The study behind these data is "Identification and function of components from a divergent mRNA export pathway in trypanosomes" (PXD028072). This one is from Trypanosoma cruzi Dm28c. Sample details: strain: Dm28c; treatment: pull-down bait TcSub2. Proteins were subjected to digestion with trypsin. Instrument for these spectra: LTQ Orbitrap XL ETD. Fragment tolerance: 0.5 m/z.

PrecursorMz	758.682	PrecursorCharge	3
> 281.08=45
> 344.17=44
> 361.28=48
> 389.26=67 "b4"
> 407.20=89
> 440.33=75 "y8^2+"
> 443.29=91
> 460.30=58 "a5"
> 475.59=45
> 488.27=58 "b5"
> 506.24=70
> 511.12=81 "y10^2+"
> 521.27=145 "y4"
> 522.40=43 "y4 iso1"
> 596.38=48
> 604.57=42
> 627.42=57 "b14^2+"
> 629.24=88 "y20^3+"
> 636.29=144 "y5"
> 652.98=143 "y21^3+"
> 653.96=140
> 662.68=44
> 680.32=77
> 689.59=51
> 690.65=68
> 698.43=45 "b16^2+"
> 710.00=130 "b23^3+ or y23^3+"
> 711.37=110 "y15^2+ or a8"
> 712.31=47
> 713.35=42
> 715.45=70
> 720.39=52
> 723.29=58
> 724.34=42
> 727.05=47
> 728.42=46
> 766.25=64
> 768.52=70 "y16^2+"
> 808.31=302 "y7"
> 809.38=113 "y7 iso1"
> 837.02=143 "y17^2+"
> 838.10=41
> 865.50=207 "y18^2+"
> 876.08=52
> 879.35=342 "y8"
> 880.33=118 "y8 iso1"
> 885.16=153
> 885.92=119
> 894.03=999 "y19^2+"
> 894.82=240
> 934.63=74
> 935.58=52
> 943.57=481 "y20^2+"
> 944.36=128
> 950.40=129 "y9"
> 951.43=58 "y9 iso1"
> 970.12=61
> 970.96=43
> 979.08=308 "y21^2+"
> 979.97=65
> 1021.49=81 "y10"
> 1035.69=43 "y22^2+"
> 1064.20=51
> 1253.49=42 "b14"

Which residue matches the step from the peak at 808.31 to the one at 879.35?
Gap: 71.04 | Match: alanine (A) | Residue mass: 71.04

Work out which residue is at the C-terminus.
K = lysine.

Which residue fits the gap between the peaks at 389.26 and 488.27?
The gap is 99.01, which matches valine (V), residue mass 99.07.

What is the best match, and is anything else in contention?
FGLAVGGHNGNGGDAAAGDDSMRK (99%)

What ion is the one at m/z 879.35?
It is y8 at m/z 879.35: the last 8 residues (AGDDSMRK), charge 1+.